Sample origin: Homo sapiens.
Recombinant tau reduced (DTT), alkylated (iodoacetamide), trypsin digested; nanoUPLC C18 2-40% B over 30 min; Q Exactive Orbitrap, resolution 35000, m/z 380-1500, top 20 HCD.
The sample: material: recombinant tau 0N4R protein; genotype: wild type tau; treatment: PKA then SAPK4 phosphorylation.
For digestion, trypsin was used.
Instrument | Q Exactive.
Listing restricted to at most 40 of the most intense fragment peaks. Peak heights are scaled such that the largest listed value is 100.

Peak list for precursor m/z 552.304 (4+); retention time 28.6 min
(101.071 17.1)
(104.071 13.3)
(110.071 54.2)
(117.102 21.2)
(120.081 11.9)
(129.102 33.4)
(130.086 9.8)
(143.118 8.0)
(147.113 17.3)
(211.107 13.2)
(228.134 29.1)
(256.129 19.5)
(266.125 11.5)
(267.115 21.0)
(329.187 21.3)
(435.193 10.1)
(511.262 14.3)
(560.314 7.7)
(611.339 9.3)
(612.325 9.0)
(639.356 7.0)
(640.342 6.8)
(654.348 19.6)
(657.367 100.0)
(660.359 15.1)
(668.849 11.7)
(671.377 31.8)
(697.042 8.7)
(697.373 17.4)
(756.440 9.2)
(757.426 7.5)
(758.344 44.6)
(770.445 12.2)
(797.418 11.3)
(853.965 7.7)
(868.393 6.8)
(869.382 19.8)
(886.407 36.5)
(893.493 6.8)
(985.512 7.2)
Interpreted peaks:
147.113,y1 +K
560.314,y6
657.367,y7 +P
329.187,y7++
756.440,y8 +V
893.493,y9 +H
611.339,y12++ +NIT
668.849,y13++ +D
797.418,y16++ +GSL
853.965,y17++ +I
660.359,y19+++ +SK[+57.0215]
228.134,b2 +VQ
757.426,b7
129.102,y1-H2O
130.086,y1-NH3
640.342,y7-NH3
211.107,b2-NH3
511.262,int(PGGGNK)
101.071,immonium Q
110.071,immonium H
Putative peptide: VQSK[+57.0215]IGSLDNITHVPGGGNKK
Reliability: leaning, 70%
Competing matches: something else - doubtful, 30%
Precursor neutral mass: 2205.187 Da